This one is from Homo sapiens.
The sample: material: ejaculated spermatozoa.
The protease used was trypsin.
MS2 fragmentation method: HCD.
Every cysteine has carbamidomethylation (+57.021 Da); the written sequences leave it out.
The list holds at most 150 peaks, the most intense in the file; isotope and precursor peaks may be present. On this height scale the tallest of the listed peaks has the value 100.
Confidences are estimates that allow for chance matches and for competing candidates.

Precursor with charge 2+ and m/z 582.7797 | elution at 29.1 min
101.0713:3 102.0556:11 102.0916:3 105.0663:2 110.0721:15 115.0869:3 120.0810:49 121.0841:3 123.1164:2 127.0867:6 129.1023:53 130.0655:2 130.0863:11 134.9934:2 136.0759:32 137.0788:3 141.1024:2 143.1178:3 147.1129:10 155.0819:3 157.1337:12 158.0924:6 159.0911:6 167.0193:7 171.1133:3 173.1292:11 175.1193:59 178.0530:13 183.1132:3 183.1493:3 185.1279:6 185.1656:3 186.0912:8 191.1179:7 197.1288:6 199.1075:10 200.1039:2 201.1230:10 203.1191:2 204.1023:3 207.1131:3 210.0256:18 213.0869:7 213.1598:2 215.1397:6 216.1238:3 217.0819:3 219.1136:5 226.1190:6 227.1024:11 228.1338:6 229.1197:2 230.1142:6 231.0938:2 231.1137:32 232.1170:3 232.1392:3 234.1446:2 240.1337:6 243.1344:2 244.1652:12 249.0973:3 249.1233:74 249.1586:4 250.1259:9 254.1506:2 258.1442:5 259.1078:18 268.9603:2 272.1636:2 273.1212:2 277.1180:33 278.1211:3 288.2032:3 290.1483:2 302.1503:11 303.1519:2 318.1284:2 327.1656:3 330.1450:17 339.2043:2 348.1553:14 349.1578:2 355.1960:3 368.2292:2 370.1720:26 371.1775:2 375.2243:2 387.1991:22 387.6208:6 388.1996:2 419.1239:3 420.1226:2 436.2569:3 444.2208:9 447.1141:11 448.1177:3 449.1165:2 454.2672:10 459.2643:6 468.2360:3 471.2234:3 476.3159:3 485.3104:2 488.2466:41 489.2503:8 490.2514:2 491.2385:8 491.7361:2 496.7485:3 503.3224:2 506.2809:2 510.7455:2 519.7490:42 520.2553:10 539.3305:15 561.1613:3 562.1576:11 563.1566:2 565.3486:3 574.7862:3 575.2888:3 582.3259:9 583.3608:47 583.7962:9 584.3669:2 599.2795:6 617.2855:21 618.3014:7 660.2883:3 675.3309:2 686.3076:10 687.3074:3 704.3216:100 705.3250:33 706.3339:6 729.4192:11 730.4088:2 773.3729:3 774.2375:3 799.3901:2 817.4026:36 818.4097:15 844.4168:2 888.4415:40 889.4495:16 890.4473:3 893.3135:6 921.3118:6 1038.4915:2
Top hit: EFALSETPDR (confidence 99%)
Formula: C50H77N13O19 | Theoretical neutral mass: 1163.5459 Da | Precursor mass error: -0.9 ppm | Share of listed intensity explained: 54% | Backbone bonds with an ion: 8 of 9 | Protein: Dynein axonemal heavy chain 12 (DNAH12, Q6ZR08) | Organism: Homo sapiens | Neutral mass: 1163.545 Da
Peak assignments: a1 (102.0556), imm. F (120.0810), imm. F 13C (121.0841), int(AL-CO) (157.1337), y1-NH3 (158.0924), int(TP-CO) (171.1133), int(LS-CO) (173.1292), y1 (175.1193), int(LS-H2O) (183.1132), int(AL) (185.1279), int(FA-CO) (191.1179), int(TP) (199.1075), int(LS) (201.1230), int(PD) (213.0869), int(SE) (217.0819), int(FA) (219.1136), a2 (249.1233), a2 13C (250.1259), b2-H2O (259.1078), y2-NH3 (273.1212), b2 (277.1180), b2 13C (278.1211), y2 (290.1483), int(SET) (318.1284), b3-H2O (330.1450), b3 (348.1553), b3 13C (349.1578), y3-NH3 (370.1720), y3-NH3 13C (371.1775), y3 (387.1991), y3 13C (388.1996), y4-NH3 (471.2234), y4 (488.2466), y4 13C (489.2503), y4 13C2 (490.2514), y5-H2O (599.2795), y5 (617.2855), y6-H2O (686.3076), y6-H2O 13C (687.3074), y6 (704.3216), y6 13C (705.3250), y6 13C2 (706.3339), y7-H2O (799.3901), y7 (817.4026), y7 13C (818.4097), y8 (888.4415), y8 13C (889.4495), y8 13C2 (890.4473)